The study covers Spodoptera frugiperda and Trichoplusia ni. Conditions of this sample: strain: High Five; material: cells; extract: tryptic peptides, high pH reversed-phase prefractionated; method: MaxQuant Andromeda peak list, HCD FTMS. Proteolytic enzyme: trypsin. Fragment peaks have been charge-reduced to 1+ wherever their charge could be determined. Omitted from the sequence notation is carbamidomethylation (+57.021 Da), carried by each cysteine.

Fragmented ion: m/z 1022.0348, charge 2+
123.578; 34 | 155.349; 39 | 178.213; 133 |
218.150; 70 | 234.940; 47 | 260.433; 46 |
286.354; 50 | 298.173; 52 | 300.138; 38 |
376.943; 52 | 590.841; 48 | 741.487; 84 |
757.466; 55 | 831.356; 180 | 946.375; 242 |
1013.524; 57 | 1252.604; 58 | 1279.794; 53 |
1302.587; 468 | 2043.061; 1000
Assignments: 218.150 y2 | 741.487 y7 | 831.356 b7 | 946.375 b8 | 1302.587 b11 | 1013.524 parent-NH3++ | 2043.061 parent
Candidate: DRDDTIDDLKDPISLIAK 0.60; alternatively another sequence or form 0.40